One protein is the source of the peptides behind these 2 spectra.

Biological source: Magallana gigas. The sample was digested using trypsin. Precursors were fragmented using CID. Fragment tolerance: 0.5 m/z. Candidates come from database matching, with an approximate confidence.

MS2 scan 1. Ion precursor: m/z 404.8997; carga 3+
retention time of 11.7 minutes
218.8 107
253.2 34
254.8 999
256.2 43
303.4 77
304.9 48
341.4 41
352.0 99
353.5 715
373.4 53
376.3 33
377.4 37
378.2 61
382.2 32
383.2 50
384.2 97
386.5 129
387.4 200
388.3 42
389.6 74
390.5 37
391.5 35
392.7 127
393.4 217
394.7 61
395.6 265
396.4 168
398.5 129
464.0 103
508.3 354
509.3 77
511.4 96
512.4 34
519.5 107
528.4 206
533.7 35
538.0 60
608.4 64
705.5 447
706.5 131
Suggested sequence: VRHDPPPPGLK - 0.99
Identified fragments:
- 254.8: b4++
- 303.4: b5++
- 304.9: y6++
- 352.0: b6++
- 353.5: y7++
- 376.3: b3-NH3
- 508.3: b4
- 509.3: b4 M+1
- 511.4: y5
- 512.4: y5 M+1
- 608.4: y6
- 705.5: y7
- 706.5: y7 M+1

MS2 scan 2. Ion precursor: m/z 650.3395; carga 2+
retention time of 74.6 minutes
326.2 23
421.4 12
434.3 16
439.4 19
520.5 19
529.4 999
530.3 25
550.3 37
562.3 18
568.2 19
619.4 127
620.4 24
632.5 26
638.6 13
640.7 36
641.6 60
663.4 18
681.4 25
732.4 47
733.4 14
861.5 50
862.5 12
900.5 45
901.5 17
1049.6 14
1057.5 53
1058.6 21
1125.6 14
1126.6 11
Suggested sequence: EIPVEIGQC(cam)VR - 0.99
Identified fragments:
- 529.4: y9++
- 550.3: b5-H2O
- 562.3: y4
- 619.4: y5
- 620.4: y5 M+1
- 641.6: precursor-H2O++
- 663.4: b6-H2O
- 681.4: b6
- 732.4: y6
- 733.4: y6 M+1
- 861.5: y7
- 862.5: y7 M+1
- 1057.5: y9
- 1058.6: y9 M+1
- 1125.6: b10
- 1126.6: b10 M+1

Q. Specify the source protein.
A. Protein lap4 (CGI_10025025, K1QIL3).